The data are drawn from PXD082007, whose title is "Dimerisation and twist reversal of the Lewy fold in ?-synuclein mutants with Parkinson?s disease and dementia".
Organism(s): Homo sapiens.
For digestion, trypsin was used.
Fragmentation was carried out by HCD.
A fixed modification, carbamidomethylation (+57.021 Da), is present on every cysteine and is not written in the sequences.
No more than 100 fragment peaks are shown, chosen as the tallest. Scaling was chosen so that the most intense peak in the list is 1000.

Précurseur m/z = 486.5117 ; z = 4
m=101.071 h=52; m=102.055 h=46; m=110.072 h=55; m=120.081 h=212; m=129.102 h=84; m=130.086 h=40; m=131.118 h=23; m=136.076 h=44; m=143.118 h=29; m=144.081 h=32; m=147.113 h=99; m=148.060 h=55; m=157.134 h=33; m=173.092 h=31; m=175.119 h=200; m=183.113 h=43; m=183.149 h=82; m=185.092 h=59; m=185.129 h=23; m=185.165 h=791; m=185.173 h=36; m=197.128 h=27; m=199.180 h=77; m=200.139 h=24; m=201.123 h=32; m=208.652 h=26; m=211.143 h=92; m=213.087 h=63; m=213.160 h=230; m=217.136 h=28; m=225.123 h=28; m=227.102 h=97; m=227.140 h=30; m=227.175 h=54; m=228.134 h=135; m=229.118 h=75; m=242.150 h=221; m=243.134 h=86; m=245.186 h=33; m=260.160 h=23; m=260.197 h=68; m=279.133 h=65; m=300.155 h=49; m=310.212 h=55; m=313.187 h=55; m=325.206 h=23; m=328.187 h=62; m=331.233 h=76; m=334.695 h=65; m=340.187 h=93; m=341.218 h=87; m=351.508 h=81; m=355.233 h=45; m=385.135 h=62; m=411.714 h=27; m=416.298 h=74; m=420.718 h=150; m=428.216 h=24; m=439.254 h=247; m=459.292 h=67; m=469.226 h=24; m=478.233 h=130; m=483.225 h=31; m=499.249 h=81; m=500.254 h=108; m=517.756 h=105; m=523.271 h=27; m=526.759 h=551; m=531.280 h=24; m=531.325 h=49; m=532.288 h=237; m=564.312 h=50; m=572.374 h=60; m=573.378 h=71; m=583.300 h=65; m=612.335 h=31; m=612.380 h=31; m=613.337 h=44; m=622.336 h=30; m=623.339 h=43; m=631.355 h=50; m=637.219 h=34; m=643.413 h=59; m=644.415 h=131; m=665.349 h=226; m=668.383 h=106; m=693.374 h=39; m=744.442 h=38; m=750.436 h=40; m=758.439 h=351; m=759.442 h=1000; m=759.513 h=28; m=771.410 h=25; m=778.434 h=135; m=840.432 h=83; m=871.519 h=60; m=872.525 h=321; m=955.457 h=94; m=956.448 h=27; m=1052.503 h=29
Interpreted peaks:
ion	m/z
y1 +R	175.119
y3 +LK	416.298
y3²⁺	208.652
y4 +D	531.325
y5 +H	668.383
y5²⁺	334.695
y7 +GD	840.432
y7²⁺	420.718
y8 +D	955.457
y8²⁺	478.233
y9 +P	1052.503
y9²⁺	526.759
y9³⁺	351.508
y10²⁺ +L	583.300
b2 +PI	211.143
b3 +V	310.212
b4 +E	439.254
b6 +PE	665.349
b7 +I	778.434
y3-NH3²⁺	200.139
y7-H2O²⁺	411.714
y8-H2O²⁺	469.226
y9-H2O²⁺	517.756
a2	183.149
a7	750.436
internal PEI	340.187
internal PDGD	385.135
internal PDGDHD	637.219
Imm-E	102.055
Imm-H	110.072
Peptide call: PIVEPEILPDGDHDLKR, 99%
PTMs: none
Theoretical neutral mass: 1942.0160 Da
Precursor mass error: +0.9 ppm
Bond coverage: 12 of 16
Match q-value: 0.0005
Precursor neutral mass: 1942.018 Da
Peptide ends: one end was not made by the enzyme
Stretches of unproven order: P1-I2, P5-E6, G11-D12, L15-K16